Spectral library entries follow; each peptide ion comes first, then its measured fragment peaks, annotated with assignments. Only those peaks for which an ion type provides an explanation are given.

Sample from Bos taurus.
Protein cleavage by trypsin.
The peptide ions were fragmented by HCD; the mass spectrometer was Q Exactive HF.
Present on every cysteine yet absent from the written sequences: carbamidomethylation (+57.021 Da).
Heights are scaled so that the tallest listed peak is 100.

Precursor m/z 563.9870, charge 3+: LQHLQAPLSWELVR
110.071/13 (immonium H)
158.092/11 (y1-NH3)
159.092/25 (immonium W)
175.119/100 (y1)
242.149/29 (b2)
379.206/18 (b3)
387.269/20 (y3)
394.723/11 (b7^2)
492.288/11 (b4)
516.314/43 (y4)
691.377/57 (b6)
702.393/36 (y5)
789.425/89 (y6)
902.509/20 (y7)
Match confidence: 99%

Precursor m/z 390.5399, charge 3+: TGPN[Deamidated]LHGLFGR
110.071/74 (immonium H)
120.080/35 (immonium F)
131.081/26 (a2)
159.076/37 (b2)
175.119/23 (y1)
337.848/21 (y9^3)
343.690/71 (y6^2)
379.209/23 (y3)
400.234/27 (y7^2)
457.746/23 (y8^2)
492.291/12 (y4)
506.273/32 (y9^2)
534.784/22 (y10^2)
549.312/100 (y5)
686.372/74 (y6)
799.460/15 (y7)
914.489/17 (y8)
Match confidence: 99%

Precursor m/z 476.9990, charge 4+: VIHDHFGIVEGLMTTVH
110.071/36 (immonium H)
120.081/42 (immonium F)
156.077/100 (y1)
185.164/21 (a2)
201.125/8 (int TV)
213.162/11 (b2)
229.120/11 (y4^2)
255.145/24 (y2)
286.140/15 (int VEG)
356.193/14 (y3)
403.701/29 (b7^2)
457.240/42 (y4)
460.241/44 (b8^2)
509.778/10 (b9^2)
570.270/11 (y5-H2O)
574.305/10 (b10^2)
588.274/16 (y5)
602.307/8 (b5)
602.807/11 (b11^2)
749.379/9 (b6)
778.377/7 (y14^2)
806.391/34 (b7)
891.489/10 (a8)
919.475/36 (b8)
1204.615/10 (b11)
Match confidence: 99%